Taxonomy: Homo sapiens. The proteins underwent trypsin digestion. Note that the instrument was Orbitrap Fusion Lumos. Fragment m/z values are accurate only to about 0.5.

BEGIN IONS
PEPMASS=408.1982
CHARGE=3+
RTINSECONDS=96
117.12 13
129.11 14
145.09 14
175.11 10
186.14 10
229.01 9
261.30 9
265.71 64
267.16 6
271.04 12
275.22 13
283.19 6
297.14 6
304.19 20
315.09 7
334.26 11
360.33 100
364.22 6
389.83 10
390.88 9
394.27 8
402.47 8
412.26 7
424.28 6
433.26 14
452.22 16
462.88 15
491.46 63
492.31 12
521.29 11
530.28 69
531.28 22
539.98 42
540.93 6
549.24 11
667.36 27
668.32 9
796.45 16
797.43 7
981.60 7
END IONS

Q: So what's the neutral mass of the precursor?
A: The neutral mass is 1221.573 Da, from (m/z − 1.00728) × 3.

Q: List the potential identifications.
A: GSPGKEHPEER [high]

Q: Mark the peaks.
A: {"360.33": "y9^3+", "530.28": "y4", "265.71": "y4^2+", "491.46": "y8^2+", "539.98": "y9^2+", "667.36": "y5", "531.28": "y4 13C", "304.19": "y2", "796.45": "y6", "462.88": "y7^2+", "145.09": "b2", "433.26": "y3", "117.12": "a2", "334.26": "y5^2+", "175.11": "y1", "668.32": "y5 13C", "402.47": "precursor-H2O^3+", "981.60": "y8", "797.43": "y6 13C"}

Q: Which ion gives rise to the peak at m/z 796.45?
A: The ion observed at m/z 796.45 is y6. It represents the last 6 residues (EHPEER), charge 1+.